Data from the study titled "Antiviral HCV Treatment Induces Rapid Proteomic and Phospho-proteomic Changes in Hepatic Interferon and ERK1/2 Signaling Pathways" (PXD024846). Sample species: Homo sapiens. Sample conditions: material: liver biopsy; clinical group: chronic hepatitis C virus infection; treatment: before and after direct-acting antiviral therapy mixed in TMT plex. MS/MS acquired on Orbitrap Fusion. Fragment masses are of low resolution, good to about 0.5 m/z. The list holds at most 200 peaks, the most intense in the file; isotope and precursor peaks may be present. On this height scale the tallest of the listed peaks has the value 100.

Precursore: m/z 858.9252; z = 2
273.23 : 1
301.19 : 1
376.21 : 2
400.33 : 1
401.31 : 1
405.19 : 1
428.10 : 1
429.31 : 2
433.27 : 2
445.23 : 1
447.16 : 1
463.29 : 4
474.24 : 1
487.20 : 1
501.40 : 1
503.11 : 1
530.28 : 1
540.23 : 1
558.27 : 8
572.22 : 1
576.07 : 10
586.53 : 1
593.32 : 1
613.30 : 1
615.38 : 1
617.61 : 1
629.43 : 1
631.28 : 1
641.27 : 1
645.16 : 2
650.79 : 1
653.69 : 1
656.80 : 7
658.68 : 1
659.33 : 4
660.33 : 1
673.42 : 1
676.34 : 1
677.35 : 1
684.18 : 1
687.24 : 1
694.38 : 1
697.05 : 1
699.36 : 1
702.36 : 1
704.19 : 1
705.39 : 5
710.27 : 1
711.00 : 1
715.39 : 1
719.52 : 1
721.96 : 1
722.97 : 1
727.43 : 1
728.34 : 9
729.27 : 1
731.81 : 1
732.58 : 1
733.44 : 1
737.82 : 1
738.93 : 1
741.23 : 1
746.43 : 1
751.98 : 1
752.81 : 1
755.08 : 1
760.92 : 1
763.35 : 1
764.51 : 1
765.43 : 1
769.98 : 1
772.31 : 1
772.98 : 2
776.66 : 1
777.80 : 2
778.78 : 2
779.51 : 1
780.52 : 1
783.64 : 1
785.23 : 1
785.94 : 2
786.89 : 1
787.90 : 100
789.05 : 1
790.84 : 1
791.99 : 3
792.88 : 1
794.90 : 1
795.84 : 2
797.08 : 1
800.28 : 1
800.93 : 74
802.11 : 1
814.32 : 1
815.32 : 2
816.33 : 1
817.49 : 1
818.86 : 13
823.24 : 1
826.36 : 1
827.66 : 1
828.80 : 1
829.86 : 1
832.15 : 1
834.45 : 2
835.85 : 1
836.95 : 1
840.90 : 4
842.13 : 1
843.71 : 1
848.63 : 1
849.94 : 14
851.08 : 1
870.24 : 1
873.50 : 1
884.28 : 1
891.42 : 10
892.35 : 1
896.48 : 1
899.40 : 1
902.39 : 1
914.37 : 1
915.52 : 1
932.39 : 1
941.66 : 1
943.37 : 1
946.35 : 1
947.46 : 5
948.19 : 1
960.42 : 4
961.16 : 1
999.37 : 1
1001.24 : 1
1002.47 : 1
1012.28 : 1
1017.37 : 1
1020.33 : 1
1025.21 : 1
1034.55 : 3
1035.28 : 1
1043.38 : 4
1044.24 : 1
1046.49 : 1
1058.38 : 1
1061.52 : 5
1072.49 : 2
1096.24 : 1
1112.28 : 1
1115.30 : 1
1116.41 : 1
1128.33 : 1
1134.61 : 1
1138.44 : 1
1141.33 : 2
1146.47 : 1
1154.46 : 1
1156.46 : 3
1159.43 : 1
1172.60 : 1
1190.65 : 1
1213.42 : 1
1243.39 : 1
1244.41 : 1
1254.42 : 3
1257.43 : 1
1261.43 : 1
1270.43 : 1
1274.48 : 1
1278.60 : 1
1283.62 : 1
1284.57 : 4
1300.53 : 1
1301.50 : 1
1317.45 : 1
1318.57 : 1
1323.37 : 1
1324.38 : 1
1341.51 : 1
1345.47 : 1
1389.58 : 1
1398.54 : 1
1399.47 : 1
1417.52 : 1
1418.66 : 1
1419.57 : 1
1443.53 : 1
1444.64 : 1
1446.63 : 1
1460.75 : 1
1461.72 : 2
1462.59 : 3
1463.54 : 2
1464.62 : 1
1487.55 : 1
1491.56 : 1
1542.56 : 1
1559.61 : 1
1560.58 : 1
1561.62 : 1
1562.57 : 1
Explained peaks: 376.21: y1, 463.29: y2, 705.39: y4, 891.42: y6, 429.31: b2, 558.27: b3, 659.33: b4, 1141.33: b8, 1254.42: b9, 960.42: y7-H3PO4, 1061.52: y8-H3PO4, 728.34: b5-H3PO4, 1043.38: b8-H3PO4, 1156.46: b9-H3PO4, 849.94: prec-H2O++, 660.33: b4 M+1, 729.27: b5-H3PO4 M+1, 892.35: y6 M+1, 1044.24: b8-H3PO4 M+1
Candidates, best first:
  (tmt)-AQETS(ph)GEEISK(tmt) | 98%
Modifications: a TMT 6/10/11-plex tag on the N-terminus, phosphorylation on S5 and a TMT 6/10/11-plex tag on K11; Formula: C63[13C]8H120N15[15N]2O29P; Precursor error: -1.5 ppm; Protein match: Insulin-like growth factor-binding protein 1 (IGFBP1, P08833); Precursor neutral mass: 1715.836 Da; Stretches of unproven order: A1-Q2, G6-E7